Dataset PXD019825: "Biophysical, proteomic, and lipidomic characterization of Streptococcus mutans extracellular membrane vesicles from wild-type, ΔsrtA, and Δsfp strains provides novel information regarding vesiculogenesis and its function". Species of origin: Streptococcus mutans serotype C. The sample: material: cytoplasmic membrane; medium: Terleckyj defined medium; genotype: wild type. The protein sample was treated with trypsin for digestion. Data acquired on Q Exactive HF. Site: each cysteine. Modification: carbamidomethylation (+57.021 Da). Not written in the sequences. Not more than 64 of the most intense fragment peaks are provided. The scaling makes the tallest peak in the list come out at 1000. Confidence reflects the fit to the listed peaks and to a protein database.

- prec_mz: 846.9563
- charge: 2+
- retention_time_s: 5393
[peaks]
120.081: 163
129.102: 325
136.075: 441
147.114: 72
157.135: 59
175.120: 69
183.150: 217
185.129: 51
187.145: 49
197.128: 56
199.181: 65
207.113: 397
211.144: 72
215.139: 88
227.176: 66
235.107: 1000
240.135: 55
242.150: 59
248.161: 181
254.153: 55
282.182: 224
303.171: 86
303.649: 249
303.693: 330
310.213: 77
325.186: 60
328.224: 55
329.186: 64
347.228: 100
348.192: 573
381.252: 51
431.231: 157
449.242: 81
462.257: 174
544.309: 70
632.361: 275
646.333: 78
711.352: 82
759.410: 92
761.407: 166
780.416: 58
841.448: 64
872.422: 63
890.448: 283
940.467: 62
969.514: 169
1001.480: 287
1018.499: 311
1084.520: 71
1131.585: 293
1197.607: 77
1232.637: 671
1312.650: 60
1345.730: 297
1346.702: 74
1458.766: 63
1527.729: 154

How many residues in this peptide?
15 residues in total.

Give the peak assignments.
y_1 +K 147.11
y_2 +T 248.16
y_3 +V 347.23
y_4 +D 462.26
y_6 +GL 632.36
y_7 +E 761.41
y_8 +E 890.45
y_9 +Q 1018.50
y_10 +L 1131.59
y_11 +T 1232.64
y_12 +L 1345.73
b_2 +YA 235.11
b_3 +L 348.19
b_12 1346.70
y_1-H2O 129.10
y_8-H2O 872.42
y_9-NH3 1001.48
b_5-H2O 544.31
a_2 207.11
int. AL-CO 157.14
int. AL 185.13
int. LT-CO 187.15
int. LT-H2O 197.13
int. LL-CO 199.18
int. LT 215.14
int. LL 227.18
int. LQ 242.15
int. LLT-H2O 310.21
int. LLT 328.22
immonium Y 136.08

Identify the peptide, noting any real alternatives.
{"YALLTLQEEGLDVTK": "99%"}

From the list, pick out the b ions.
b2, b3 and b12.